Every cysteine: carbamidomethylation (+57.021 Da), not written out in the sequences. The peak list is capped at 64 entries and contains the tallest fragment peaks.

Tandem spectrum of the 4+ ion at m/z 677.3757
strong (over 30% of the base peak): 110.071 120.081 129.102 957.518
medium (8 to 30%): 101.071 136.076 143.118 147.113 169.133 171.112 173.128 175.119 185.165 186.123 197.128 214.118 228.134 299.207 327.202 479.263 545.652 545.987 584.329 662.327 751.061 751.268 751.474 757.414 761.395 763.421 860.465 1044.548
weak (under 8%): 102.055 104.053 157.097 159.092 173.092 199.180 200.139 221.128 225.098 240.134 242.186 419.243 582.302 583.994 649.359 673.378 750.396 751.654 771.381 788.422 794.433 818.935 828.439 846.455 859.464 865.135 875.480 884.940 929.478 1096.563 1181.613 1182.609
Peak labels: 175.119 y1 +R, 419.243 y3 +LM, 662.327 y5 +NE, 761.395 y6 +V, 860.465 y7 +V, 957.518 y8 +P, 479.263 y8^2+, 1044.548 y9 +S, 1181.613 y10 +H, 771.381 y13^2+ +SCI, 884.940 y15^2+ +NL, 865.135 y23^3+, 171.112 b2 +LG, 228.134 b3 +G, 327.202 b4 +V, 875.480 b16^2+, 583.994 b16^3+, 763.421 b21^3+, 582.302 y10-H2O^2+, 143.118 a2, 200.139 a3, 299.207 a4, 129.102 internal-GV-CO, 157.097 internal-GV, 169.133 internal-PV-CO, 186.123 internal-VN-CO, 197.128 internal-PV, 214.118 internal-VN, 225.098 internal-HS, 242.186 internal-IK, 102.055 immonium E, 104.053 immonium M, 110.071 immonium H, 584.329 b16^3+ isotope, 1182.609 y10 isotope
Candidate: LGGVIKEKLNLSCIHSPVVNELMR (confidence 99%)
Error: +0.6 ppm; Explained intensity: 68%; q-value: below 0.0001; Protein: Nucleolar protein 58 (NOP58, Q9Y2X3); Neutral mass: 2705.474 Da; Order not fixed by the main ion series: I5-L9, N10-L11, S12-I14, N20-E21, L22-M23

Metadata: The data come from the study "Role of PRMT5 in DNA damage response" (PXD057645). The sample analysed here came from Homo sapiens. Digestion: trypsin. The instrument was Orbitrap Exploris 240, and the fragmentation method was HCD.